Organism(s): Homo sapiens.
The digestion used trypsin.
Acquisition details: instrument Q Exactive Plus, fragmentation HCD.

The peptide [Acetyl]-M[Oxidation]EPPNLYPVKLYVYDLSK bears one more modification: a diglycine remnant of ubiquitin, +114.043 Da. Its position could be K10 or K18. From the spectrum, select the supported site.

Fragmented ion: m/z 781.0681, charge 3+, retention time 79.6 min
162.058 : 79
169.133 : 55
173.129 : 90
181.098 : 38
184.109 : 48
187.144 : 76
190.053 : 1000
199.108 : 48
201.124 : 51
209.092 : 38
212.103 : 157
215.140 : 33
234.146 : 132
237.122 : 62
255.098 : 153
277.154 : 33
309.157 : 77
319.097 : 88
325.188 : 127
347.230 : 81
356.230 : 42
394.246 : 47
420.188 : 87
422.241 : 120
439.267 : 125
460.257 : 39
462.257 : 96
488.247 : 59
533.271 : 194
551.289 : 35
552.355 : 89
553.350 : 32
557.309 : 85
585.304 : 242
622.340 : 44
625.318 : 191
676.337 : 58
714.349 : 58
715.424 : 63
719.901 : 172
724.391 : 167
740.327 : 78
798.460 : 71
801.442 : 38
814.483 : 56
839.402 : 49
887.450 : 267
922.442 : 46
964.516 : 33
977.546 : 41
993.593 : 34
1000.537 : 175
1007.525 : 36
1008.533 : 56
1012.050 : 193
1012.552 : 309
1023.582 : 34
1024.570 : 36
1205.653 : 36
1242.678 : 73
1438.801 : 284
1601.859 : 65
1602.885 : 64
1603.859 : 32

The peptide is [Acetyl]-M[Oxidation]EPPNLYPVK[GG]LYVYDLSK; the site is K10. A fit to y5 at 625.318, y7 at 887.450 and y8 at 1000.537 is obtained with K10 and not with K18.

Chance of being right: 99%
Fragment ions: 234.146 y2, 347.230 y3, 462.257 y4, 625.318 y5, 724.391 y6, 887.450 y7, 1000.537 y8, 1242.678 y9, 1438.801 y11, 719.901 y11^2, 1601.859 y12, 801.442 y12^2, 1012.050 y16^2, 190.053 b1, 319.097 b2, 740.327 b6, 255.098 b2-CH4SO, 162.058 a1, 173.129 LS-CO internal, 184.109 PN-CO internal, 201.124 LS internal, 212.103 PN internal, 277.154 LY internal, 309.157 PPN internal, 325.188 PNL internal, 356.230 K[GG]L internal, 422.241 PPNL internal, 439.267 PVK[GG] internal, 488.247 PNLY internal, 552.355 PVK[GG]L internal, 585.304 PPNLY internal, 814.483 PVK[GG]LYV internal, 1012.552 y16^2 13C